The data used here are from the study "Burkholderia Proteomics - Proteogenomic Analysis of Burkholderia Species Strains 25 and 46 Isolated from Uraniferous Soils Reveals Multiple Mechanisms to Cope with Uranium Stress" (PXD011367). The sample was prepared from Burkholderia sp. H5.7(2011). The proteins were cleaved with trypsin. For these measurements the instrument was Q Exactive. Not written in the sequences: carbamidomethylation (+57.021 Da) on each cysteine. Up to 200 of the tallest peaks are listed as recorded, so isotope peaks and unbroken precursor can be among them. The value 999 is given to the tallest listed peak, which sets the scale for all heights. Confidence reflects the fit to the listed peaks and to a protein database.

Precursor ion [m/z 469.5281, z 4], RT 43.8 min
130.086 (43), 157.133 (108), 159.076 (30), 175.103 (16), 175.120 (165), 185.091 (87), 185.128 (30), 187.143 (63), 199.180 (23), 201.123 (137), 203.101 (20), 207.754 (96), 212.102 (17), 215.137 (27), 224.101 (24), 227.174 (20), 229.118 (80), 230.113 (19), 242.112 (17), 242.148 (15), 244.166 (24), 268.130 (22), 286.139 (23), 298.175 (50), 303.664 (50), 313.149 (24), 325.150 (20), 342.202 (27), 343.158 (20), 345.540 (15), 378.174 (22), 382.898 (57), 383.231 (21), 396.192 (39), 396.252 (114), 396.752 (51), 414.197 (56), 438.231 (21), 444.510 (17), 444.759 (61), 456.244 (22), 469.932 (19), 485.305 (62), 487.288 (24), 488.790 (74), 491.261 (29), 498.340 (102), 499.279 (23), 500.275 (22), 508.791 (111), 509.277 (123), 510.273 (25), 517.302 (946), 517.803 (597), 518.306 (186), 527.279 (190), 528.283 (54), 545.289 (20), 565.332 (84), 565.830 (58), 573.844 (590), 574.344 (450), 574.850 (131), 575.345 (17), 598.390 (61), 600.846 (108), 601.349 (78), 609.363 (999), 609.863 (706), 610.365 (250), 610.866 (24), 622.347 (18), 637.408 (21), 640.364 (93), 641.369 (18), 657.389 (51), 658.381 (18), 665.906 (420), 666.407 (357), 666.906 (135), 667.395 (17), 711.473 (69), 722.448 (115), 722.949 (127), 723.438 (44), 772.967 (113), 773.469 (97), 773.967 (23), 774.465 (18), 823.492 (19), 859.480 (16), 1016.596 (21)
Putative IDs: {"AGTTTLIALGANHRPILR": 0.99}
Mods: none | Mass error: -0.9 ppm | Cleavages seen: 11 of 17 | Stretches of unproven order: A1-T3, A11-N12, H13-R14, P15-L17
Interpreted peaks: int IA-CO at 157.13; int GT at 159.08; y(1) at 175.12; int TT-H2O at 185.09; int IA at 185.13; int TL-CO at 187.14; int LI-CO at 199.18; int TT at 203.10; b(3)-H2O at 212.10; int TL at 215.14; int LI at 227.17; b(3) at 230.11; int ALG at 242.15; b(4)-H2O at 313.15; y(10)+++ at 382.90; y(10)+++ isotope at 383.23; y(6)++ at 396.25; y(6)++ isotope at 396.75; b(5)-H2O at 414.20; y(7)-NH3++ at 444.76; y(8)++ at 488.79; y(4) at 498.34; y(9)-NH3++ at 508.79; y(9)++ at 517.30; y(9)++ isotope at 517.80; y(9)++ 2nd isotope at 518.31; b(6)-H2O at 527.28; b(6)-H2O isotope at 528.28; b(6) at 545.29; y(10)-NH3++ at 565.33; y(10)-NH3++ isotope at 565.83; y(10)++ at 573.84; y(10)++ isotope at 574.34; y(10)++ 2nd isotope at 574.85; y(11)-NH3++ at 600.85; y(11)-NH3++ isotope at 601.35; y(11)++ at 609.36; y(11)++ isotope at 609.86; y(11)++ 2nd isotope at 610.37; y(11)++ 3rd isotope at 610.87; y(5)-NH3 at 637.41; b(7)-H2O at 640.36; b(7)-H2O isotope at 641.37; y(12)-NH3++ at 657.39; b(7) at 658.38; y(12)++ at 665.91; y(12)++ isotope at 666.41; y(12)++ 2nd isotope at 666.91; y(13)++ at 722.45; y(13)++ isotope at 722.95; y(14)++ at 772.97; y(14)++ isotope at 773.47; y(14)++ 2nd isotope at 773.97; y(14)++ 3rd isotope at 774.47; y(15)++ at 823.49
Probable second peptide in the scan: DLLLGIAPK (2+), giving b(2) at 229.12; y(2) at 244.17; b(3) at 342.20; y(5) at 485.31; y(6) at 598.39; y(7) at 711.47